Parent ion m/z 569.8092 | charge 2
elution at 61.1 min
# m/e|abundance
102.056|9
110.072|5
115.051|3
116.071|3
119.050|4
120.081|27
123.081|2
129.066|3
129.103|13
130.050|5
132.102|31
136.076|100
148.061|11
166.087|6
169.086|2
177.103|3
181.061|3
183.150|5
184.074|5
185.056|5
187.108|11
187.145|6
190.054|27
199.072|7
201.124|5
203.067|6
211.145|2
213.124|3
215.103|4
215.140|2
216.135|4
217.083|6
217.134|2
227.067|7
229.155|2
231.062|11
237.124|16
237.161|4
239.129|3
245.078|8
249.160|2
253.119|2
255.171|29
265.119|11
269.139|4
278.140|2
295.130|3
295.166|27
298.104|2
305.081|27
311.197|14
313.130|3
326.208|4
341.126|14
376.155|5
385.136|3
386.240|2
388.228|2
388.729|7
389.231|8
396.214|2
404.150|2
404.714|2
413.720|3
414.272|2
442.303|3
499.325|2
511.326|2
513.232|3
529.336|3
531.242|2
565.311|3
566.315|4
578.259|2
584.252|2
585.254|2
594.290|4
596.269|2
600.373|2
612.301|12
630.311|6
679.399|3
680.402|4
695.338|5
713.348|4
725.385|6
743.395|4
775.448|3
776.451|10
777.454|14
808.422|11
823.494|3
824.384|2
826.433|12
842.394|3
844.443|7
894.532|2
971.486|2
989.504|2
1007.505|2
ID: EDASKVITYL (confident, 99%)
PTMs: none
Precursor mass error: +10.6 ppm
Share of listed intensity explained: 37%
Cleavages seen: 7 of 9
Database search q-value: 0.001
Protein: Secretogranin-2 (Scg2, Q03517)
Position in protein: 307-316
Species: Mus musculus
Order not fixed by the main ion series: E1-D2, S4-K5
Explained peaks: 102.056 -> a1; 132.102 -> y1; 136.076 -> imm. Y; 217.083 -> a2; 227.067 -> b2-H2O; 245.078 -> b2; 295.166 -> y2; 298.104 -> b3-H2O; 385.136 -> b4-H2O; 386.240 -> internal ASKV; 396.214 -> y3; 413.720 -> b8-H2O++; 442.303 -> internal KVIT; 513.232 -> b5-H2O; 531.242 -> b5; 612.301 -> b6-H2O; 630.311 -> b6; 725.385 -> b7-H2O; 743.395 -> b7; 823.494 -> y7; 826.433 -> b8-H2O; 844.443 -> b8; 894.532 -> y8; 989.504 -> b9-H2O; 1007.505 -> b9

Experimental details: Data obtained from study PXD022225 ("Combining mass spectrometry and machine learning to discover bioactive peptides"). Derived from Mus musculus. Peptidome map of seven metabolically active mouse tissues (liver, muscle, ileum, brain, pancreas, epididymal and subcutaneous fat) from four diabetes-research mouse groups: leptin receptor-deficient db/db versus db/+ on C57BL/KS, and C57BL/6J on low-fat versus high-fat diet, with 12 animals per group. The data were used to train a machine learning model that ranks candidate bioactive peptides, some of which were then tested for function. Sample conditions: material: brain; strain: C57BL/KS; genotype: Lepr db/+; health: lean control; time: age 15 weeks. Peptides analyzed as is, no protease digest. These are HCD spectra.